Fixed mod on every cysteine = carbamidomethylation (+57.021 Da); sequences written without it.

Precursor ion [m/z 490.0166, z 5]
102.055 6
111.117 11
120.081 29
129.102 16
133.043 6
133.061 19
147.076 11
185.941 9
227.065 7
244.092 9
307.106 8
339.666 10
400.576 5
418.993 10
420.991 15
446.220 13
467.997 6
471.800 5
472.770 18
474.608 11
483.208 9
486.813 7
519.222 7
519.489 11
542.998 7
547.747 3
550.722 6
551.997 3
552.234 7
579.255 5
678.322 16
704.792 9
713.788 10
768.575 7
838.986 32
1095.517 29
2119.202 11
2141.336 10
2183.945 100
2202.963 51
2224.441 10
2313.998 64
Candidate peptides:
  DQESCKGRCTEGFNVDKKCQ: good, 90%
PTMs: only the fixed ones
Formula: C96H156N32O37S3
Precursor error: -0.2 ppm
Intensity explained: 40%
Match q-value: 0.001
Taxon: Homo sapiens
Precursor neutral mass: 2445.047 Da
Order not fixed by the main ion series: D1-Q2, E3-E11, G12-F13, N14-V15, D16-K18
Fragment annotation:
2313.998: y19-NH3
2202.963: y18
1095.517: y9
120.081: imm F
678.322: y5
446.220: y7++
147.076: y1
339.666: y5++
244.092: b2
307.106: y2
227.065: b2-NH3
133.043: imm C(cam)
102.055: imm E

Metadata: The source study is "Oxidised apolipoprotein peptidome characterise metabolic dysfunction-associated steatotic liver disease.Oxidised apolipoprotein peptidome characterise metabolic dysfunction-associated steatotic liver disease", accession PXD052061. The material is from Homo sapiens. The peptides went into the measurement without being digested by a protease. Instrument: Q Exactive.